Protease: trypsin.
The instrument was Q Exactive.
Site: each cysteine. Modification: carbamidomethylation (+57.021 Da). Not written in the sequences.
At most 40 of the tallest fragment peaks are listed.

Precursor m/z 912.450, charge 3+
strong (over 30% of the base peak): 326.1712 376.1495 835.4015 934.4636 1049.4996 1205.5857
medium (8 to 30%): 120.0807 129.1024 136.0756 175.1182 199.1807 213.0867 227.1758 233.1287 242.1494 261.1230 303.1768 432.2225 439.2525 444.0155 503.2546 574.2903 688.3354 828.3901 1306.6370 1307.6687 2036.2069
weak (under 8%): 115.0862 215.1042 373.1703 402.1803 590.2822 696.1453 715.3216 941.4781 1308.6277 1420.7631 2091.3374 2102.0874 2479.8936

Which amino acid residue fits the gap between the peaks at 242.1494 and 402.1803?
Gap 160.0309: cysteine (C) with carbamidomethylation, residue mass 160.0306.

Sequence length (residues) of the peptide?
It has 24 residues.

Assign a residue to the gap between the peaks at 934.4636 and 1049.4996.
Peak-to-peak difference 115.0360; matches aspartate (D), residue mass 115.0269.

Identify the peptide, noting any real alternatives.
IQCTPDLLPYDITGVDVFNAAEQR
Assignment confidence: firm

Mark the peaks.
120.0807 imm. F
136.0756 imm. Y
175.1182 y1
199.1807 internal-LL-CO
213.0867 internal-PD
215.1042 internal-VD
227.1758 internal-LL
233.1287 internal-PY-CO
242.1494 b2
261.1230 internal-PY
303.1768 y2
326.1712 internal-PDL
373.1703 internal-TGVD
376.1495 internal-PYD
402.1803 b3
432.2225 y3
439.2525 internal-PDLL
503.2546 y4
574.2903 y5
590.2822 internal-PYDIT
688.3354 y6
828.3901 b7
835.4015 y7
934.4636 y8
941.4781 b8
1049.4996 y9
1205.5857 y11
1306.6370 y12